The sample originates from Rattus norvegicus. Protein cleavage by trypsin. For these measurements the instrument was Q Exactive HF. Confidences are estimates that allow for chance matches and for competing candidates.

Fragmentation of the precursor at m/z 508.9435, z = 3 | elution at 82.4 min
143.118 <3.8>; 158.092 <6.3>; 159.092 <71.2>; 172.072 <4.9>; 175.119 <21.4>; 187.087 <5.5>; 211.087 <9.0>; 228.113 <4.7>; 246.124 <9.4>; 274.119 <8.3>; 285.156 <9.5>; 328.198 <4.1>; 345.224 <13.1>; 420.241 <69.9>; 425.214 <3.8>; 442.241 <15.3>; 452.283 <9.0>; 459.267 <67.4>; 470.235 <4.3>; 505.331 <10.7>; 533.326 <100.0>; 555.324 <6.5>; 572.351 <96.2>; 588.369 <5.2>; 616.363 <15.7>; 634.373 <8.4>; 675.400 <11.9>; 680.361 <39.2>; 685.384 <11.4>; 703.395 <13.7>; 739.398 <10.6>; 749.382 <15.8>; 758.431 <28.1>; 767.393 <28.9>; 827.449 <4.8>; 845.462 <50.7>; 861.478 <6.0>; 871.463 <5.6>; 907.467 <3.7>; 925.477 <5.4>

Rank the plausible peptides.
[TMTpro]-DLM[Oxidation]SWINGIR
ID confidence: very strong, 99%

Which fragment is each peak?
- 158.092: y1-NH3
- 159.092: immonium W
- 172.072: int. NG
- 175.119: y1
- 246.124: int. SW-CO
- 274.119: int. SW
- 285.156: int. ING
- 328.198: y3-NH3
- 345.224: y3
- 420.241: b1
- 442.241: y4-NH3
- 459.267: y4
- 505.331: a2
- 533.326: b2
- 555.324: y5-NH3
- 572.351: y5
- 616.363: b3-CH4SO
- 680.361: b3
- 703.395: b4-CH4SO
- 739.398: a4
- 749.382: b4-H2O
- 758.431: y6
- 767.393: b4
- 827.449: y7-H2O
- 845.462: y7